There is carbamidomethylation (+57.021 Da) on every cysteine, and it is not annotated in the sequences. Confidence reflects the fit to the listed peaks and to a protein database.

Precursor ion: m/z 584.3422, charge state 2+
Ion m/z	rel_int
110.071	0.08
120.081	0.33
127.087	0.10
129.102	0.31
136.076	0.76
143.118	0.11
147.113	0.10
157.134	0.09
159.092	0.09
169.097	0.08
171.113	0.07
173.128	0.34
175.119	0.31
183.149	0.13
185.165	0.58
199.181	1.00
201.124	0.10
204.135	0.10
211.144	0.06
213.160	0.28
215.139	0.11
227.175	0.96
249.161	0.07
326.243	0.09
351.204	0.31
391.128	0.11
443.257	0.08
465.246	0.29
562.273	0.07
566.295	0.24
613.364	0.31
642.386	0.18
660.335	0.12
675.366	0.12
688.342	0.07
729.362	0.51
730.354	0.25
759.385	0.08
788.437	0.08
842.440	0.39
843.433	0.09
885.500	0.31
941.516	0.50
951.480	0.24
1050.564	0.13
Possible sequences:
1) ILVLYTNFGK - 0.99
Elemental formula: C57H90N12O14; Theoretical neutral mass: 1166.6699 Da; Precursor mass error: -0.1 ppm; Precursor neutral mass: 1166.670 Da; Order not shown by the fragments: none
Marked peaks:
ion	m/z
a2+	199.181
b2+	227.175
imm(Y)	136.076
int. LV-CO	185.165
y6+	729.362
y8+	941.516
y7+	842.440
imm(F)	120.081
y1-H2O+	129.102
y3+	351.204
y4+	465.246
int. LV	213.160
y5+	566.295
y2+	204.135
y1+	147.113
b3+	326.243

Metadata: Enzymatic digestion was performed using trypsin. Instrument used: Q Exactive.